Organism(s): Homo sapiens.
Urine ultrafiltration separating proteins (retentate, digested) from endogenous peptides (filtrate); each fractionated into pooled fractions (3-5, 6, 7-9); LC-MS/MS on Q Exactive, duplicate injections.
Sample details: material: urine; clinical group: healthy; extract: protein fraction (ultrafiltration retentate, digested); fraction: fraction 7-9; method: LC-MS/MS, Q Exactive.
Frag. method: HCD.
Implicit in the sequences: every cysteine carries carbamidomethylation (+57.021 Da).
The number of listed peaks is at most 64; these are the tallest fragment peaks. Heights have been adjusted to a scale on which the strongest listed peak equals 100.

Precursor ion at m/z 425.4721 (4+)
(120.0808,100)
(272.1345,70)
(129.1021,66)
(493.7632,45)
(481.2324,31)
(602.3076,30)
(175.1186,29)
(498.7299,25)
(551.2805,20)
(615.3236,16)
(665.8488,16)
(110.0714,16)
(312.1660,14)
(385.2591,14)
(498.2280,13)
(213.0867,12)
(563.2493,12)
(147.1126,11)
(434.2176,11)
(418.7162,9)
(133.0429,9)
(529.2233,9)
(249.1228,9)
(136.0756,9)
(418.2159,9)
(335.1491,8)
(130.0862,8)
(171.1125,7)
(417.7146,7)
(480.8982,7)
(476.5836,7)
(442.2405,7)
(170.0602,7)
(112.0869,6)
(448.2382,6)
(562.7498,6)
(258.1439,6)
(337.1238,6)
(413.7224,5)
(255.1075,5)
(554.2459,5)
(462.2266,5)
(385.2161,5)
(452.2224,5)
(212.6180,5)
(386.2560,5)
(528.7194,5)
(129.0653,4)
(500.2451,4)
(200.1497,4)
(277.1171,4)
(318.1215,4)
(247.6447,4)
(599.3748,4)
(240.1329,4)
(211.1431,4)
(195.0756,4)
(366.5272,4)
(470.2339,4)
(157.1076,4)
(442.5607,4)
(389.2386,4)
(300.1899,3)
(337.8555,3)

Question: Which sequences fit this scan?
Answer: RDPTKDLRDPAVCR
Reliability: firm, 99%
Next best: none

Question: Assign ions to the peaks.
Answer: b2 272.1345 | y8^2+ 493.7632 | y5 602.3076 | y1 175.1186 | y9^2+ 551.2805 | y10^2+ 615.3236 | y11^2+ 665.8488 | y3 434.2176 | Imm-C(cam) 133.0429 | y2 335.1491 | y12^3+ 476.5836 | a4 442.2405 | Imm-R-NH3 112.0869 | b7^2+ 413.7224 | b2-NH3 255.1075 | int. DLR 385.2161 | b4-H2O 452.2224 | int. DLRD 500.2451 | y2-NH3 318.1215 | b9^3+ 366.5272 | b4 470.2339 | y1-H2O 157.1076

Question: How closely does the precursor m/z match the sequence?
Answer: Error -2.3 ppm vs. calculated m/z 425.4731.

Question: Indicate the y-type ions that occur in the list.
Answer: y1, y2, y3, y5, y8, y9, y10, y11 and y12.

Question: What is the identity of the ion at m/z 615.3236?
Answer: m/z 615.3236 is y10^2+: the last 10 residues (KDLRDPAVCR), charge 2+.

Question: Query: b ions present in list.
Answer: b2, b4, b7 and b9.